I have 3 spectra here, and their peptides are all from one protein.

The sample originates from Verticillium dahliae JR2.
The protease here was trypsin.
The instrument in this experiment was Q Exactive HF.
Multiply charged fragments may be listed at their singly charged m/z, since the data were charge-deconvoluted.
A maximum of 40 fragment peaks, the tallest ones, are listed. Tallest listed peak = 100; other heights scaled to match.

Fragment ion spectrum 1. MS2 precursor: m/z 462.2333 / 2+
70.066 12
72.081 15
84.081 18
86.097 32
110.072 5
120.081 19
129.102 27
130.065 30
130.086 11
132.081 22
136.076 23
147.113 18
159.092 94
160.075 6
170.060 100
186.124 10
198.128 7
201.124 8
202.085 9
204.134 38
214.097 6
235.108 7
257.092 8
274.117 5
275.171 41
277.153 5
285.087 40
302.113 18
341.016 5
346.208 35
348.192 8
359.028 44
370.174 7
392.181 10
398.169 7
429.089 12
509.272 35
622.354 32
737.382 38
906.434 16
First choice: WDLYAAGK
Match confidence: near certain
Identified fragments: 84.08 = immonium K-NH3 | 86.10 = immonium L/I | 129.10 = y1-H2O | 130.09 = y1-NH3 | 136.08 = immonium Y | 147.11 = y1 | 159.09 = immonium W | 186.12 = y2-H2O | 204.13 = y2 | 235.11 = int(YA) | 274.12 = a2 | 275.17 = y3 | 277.15 = int(LY) | 302.11 = b2 | 346.21 = y4 | 348.19 = int(LYA) | 392.18 = int(DLY) | 509.27 = y5 | 622.35 = y6 | 737.38 = y7

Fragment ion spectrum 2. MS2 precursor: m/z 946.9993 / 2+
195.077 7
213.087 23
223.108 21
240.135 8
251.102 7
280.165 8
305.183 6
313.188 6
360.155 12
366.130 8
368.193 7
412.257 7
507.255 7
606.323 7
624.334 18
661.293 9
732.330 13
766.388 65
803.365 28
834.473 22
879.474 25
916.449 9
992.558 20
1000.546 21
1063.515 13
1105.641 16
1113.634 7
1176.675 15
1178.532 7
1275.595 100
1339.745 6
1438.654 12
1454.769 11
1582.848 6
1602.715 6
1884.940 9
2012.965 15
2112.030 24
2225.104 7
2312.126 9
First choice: APAAGADYALILPPSYFR
Match confidence: near certain
Identified fragments: 240.14 = b3 | 368.19 = b5 | 766.39 = y6 | 879.47 = y7 | 992.56 = y8 | 1105.64 = y9 | 1176.68 = y10 | 1339.75 = y11 | 1454.77 = y12

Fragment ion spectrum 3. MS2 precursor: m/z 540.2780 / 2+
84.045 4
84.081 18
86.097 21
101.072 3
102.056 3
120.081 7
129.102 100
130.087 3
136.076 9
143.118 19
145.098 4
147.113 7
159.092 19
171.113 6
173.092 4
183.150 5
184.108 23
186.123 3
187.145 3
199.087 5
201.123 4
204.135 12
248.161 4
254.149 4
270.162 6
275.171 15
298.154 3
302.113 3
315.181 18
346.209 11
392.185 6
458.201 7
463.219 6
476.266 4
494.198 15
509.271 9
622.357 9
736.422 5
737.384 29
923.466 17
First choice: [Carbamidomethyl]-VWDLYAAGK
Match confidence: very likely
Identified fragments: 84.08 = immonium K-NH3 | 86.10 = immonium L/I | 129.10 = a1 | 130.09 = y1-NH3 | 136.08 = immonium Y | 147.11 = y1 | 159.09 = immonium W | 186.12 = y2-H2O | 204.14 = y2 | 275.17 = y3 | 302.11 = int(WD) | 315.18 = a2 | 346.21 = y4 | 392.19 = int(DLY) | 458.20 = b3 | 463.22 = int(DLYA) | 509.27 = y5 | 622.36 = y6 | 737.38 = y7 | 923.47 = y8

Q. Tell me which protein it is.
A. Dihydrodipicolinate synthase (BJF96_g6072, A0A2J8C0U8).

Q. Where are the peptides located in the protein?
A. APAAGADYALILPPSYFR (112-129), VWDLYAAGK (248-256), WDLYAAGK (249-256).

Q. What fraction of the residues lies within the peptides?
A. Covered residues: 27/325 (8%).